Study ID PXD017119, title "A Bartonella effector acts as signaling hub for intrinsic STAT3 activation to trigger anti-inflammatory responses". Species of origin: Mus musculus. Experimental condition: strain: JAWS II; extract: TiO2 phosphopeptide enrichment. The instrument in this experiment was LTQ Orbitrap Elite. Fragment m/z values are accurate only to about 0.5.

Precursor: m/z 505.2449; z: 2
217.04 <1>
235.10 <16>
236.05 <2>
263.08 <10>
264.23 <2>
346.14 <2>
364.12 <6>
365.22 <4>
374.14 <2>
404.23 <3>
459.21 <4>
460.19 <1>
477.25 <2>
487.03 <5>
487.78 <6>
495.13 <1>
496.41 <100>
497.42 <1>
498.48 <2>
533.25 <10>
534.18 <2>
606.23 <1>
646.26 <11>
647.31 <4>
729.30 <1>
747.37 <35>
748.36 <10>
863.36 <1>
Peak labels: y3 +KEK at 404.23, y5 +EL at 646.26, b2 +SM[Oxidation] at 235.10, b3 +E at 364.12, b5 +EL at 606.23, b7 +KE at 863.36, b2-H2O at 217.04, b3-H2O at 346.14, parent-H2O++ at 496.41, y5 isotope at 647.31
Rank 1: SM[Oxidation]EELKEK, tentative / FTDELEQK, speculative / SM[Oxidation]ELEKEK, speculative
Neutral mass: 1008.475 Da